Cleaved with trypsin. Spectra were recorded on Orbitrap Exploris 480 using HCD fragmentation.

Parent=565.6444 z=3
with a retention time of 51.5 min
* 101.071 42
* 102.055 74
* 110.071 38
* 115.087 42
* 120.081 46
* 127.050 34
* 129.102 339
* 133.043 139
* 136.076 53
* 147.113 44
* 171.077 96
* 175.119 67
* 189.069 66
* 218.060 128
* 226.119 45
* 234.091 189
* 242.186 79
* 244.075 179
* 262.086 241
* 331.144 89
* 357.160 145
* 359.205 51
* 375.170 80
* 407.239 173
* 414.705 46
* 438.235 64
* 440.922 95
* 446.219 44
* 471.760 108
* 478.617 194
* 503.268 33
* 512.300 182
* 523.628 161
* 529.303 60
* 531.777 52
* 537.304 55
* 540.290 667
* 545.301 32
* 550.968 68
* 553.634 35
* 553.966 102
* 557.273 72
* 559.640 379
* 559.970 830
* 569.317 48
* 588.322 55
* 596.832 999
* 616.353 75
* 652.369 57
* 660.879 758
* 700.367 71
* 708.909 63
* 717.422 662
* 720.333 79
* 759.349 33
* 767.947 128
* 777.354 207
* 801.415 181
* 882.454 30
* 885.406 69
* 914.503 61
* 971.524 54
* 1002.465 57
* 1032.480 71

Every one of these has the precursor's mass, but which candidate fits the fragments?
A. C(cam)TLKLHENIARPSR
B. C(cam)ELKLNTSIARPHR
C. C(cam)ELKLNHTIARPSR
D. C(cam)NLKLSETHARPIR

Candidate A.

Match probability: 99%
Fragment annotation: 175.119 (y1) | 359.205 (y3) | 407.239 (y7++) | 471.760 (y8++) | 540.290 (y9++) | 596.832 (y10++) | 660.879 (y11++) | 440.922 (y11+++) | 717.422 (y12++) | 478.617 (y12+++) | 767.947 (y13++) | 512.300 (y13+++) | 262.086 (b2) | 375.170 (b3) | 503.268 (b4) | 616.353 (b5) | 882.454 (b7) | 569.317 (y5-NH3) | 531.777 (y9-NH3++) | 588.322 (y10-NH3++) | 652.369 (y11-NH3++) | 708.909 (y12-NH3++) | 244.075 (b2-H2O) | 357.160 (b3-H2O) | 133.043 (a1) | 234.091 (a2) | 559.640 (parent-H2O+++) | 559.970 (parent-NH3+++) | 242.186 (int LK) | 102.055 (Imm-E) | 110.071 (Imm-H)